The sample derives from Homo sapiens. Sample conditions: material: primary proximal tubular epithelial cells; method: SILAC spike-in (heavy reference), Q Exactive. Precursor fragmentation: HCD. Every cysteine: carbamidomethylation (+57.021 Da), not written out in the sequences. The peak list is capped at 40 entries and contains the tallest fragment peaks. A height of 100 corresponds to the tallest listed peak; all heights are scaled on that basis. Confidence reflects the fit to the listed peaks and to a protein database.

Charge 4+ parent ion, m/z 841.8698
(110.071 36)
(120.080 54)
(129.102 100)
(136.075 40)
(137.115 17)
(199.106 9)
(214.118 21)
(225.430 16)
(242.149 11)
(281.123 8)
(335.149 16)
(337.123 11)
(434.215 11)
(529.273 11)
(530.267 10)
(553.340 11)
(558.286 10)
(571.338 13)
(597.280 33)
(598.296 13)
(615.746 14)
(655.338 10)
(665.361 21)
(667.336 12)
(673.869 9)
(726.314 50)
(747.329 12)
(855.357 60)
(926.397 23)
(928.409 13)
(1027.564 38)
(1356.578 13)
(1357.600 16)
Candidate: RVGQSMNM(ox)GSDFDVFAHITNNTAEEYVCR
Assignment confidence: 45%
Could also be: RVGQSM(ox)NMGSDFDVFAHITNNTAEEYVCR - 45%
The site of the modification is ambiguous.
Species: Homo sapiens
Annotated peaks, taking the likeliest candidate: y2 (335.149); y3 (434.215); y4 (597.280); y5 (726.314); y6 (855.357); y7 (926.397); y11 (1356.578); b2-NH3 2+ (120.080); imm. H (110.071); imm. Y (136.075)